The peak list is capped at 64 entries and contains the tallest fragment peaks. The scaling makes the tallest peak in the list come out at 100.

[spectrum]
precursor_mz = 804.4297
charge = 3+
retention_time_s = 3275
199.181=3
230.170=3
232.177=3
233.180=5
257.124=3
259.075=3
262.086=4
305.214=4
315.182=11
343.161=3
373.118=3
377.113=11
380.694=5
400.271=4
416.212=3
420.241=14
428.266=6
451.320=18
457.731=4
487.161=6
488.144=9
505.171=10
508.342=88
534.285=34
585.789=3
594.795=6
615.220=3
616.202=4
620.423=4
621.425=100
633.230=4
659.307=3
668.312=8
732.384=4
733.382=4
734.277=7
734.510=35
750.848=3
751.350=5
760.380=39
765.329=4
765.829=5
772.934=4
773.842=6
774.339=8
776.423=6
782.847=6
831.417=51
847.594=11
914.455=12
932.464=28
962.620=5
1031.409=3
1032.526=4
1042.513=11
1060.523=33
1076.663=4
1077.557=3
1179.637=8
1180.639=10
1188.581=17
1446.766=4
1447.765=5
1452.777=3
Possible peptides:
- (tmtpro)-DNPEATQQM(ox)NDLIIGK(tmtpro) [0.99]
Molecular formula: C90[13C]14H173N23[15N]4O35S
Calculated mass: 2410.2659 Da
Mass error: +0.6 ppm
Share of listed intensity explained: 73%
Cleavages seen: 14 of 15
Protein match: E3 ubiquitin-protein ligase UBR4 (Ubr4, A2AN08)
Protein's organism: Mus musculus
Precursor neutral mass: 2410.267 Da
Order not fixed by the main ion series: P3-E4
Annotated peaks:
y1 +K(tmtpro) 451.32
y2 +G 508.34
y3 +I 621.43
y4 +I 734.51
y5 +L 847.59
y6 +D 962.62
y7 +N 1076.66
b1 +(tmtpro)-D 420.24
b2 +N 534.29
b4 +PE 760.38
b5 +A 831.42
b6 +T 932.46
b7 +Q 1060.52
b8 +Q 1188.58
b6-H2O 914.46
b7-H2O 1042.51
a4 732.38
a7 1032.53
internal-QQ 257.12
internal-M(ox)N 262.09
internal-NDL 343.16
internal-M(ox)ND 377.11
internal-QM(ox)ND 505.17
whole tag 305.21

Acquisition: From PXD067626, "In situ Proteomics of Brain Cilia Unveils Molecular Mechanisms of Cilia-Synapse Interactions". Sample from Mus musculus. Experimental condition: extract: streptavidin-enriched biotinylated proteins; fraction: fraction 5. The peptides come from proteins digested with trypsin. The spectra were recorded with HCD fragmentation.